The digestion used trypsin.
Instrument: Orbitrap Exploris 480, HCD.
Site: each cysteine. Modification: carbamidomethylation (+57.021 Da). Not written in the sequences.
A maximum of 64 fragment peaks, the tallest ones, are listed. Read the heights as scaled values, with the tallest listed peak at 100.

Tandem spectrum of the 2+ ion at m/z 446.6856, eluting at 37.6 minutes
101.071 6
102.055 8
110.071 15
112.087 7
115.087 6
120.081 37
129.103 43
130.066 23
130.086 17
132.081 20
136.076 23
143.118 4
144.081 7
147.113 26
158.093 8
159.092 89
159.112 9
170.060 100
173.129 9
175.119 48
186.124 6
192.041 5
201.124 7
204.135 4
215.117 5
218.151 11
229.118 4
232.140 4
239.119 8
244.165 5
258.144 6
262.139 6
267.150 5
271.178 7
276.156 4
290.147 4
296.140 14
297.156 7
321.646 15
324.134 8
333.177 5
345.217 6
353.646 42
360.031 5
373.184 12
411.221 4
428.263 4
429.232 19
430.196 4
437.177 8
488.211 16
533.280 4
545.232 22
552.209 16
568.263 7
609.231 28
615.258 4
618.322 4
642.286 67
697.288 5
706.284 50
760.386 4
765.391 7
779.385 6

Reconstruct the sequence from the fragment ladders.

The neutral mass calculated from the precursor m/z 446.6856 and charge 2+ is 891.357 Da.

y ladder (C-terminus first), start = water + proton (19.018):
y1 175.119: +156.101 = R
y2 290.147: +115.028 = D
y3 437.177: +147.030 = M(+15.99)
y4 552.209: +115.032 = D
y5 609.231: +57.022 = G
y6 706.284: +97.053 = P
From the last y ion up to MH+: 186.08 = W

matched_peptide = WPGDM(+15.99)DR; calculated_mass = 891.355 Da.

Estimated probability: 99%
Fragment matches:
- 175.119: y1
- 290.147: y2
- 437.177: y3
- 552.209: y4
- 609.231: y5
- 706.284: y6
- 353.646: y6^2
- 158.093: y1-NH3
- 373.184: y3-CH4SO
- 488.211: y4-CH4SO
- 545.232: y5-CH4SO
- 642.286: y6-CH4SO
- 321.646: y6-CH4SO^2
- 112.087: imm(R-NH3)
- 159.092: imm(W)